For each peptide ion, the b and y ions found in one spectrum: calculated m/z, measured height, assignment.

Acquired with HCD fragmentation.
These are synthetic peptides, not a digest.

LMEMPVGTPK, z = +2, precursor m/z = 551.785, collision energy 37
147.113 13 y1+
244.166 77 y2+
245.132 66 b2+
299.682 14 y6++
345.213 12 y3+
365.202 1 y7++
374.174 36 b3+
402.235 16 y4+
501.303 7 y5+
598.356 100 y6+
729.396 33 y7+
858.439 47 y8+
989.479 14 y9+

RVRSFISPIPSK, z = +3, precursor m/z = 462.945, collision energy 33
147.113 20 y1+
206.643 2 b3++
234.145 24 y2+
250.159 2 b4++
323.693 3 b5++
331.198 46 y3+
380.235 9 b6++
423.751 62 b7++
472.277 36 b8++
528.819 100 b9++
577.346 5 b10++
620.862 12 b11++
628.366 3 y6+
943.547 1 b8+
1056.631 2 b9+

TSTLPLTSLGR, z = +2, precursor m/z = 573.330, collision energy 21
189.087 7 b2+
232.140 1 y2+
290.135 14 b3+
372.224 19 y7++
403.219 22 b4+
428.766 5 y8++
432.257 3 y4+
479.290 4 y9++
522.806 1 y10++
533.304 4 y5+
646.388 2 y6+
743.441 100 y7+
856.525 5 y8+
957.573 8 y9+